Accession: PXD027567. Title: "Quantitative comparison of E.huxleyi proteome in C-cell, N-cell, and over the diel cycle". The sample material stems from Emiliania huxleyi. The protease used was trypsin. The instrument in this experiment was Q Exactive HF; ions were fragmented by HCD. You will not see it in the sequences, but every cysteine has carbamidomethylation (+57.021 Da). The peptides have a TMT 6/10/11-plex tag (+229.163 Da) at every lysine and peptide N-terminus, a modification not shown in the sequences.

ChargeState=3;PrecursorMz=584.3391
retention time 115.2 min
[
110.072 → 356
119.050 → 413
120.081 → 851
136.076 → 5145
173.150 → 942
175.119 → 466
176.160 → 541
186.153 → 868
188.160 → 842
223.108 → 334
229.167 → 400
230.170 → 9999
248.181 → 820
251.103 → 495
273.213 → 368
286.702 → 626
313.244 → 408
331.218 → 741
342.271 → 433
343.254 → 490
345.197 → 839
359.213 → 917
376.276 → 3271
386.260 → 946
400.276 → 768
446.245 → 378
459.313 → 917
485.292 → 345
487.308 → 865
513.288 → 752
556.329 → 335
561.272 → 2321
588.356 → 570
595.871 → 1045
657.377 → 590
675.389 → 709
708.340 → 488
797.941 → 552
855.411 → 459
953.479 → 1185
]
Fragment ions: 376.28: y1 +K; 595.87: y5++; 359.21: b1 +E; 446.25: b2 +S; 561.27: b3 +D; 708.34: b4 +F; 855.41: b5 +F; 331.22: a1; 120.08: imm(F); 136.08: imm(Y); 230.17: intact tag
Likeliest peptide: ESDFFYKK (almost certain)
Modifications: only the fixed ones | Explained intensity: 58% | Bonds covered: 6 of 7 | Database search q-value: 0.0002 | Organism: Emiliania huxleyi | Order not shown by the fragments: Y6-K7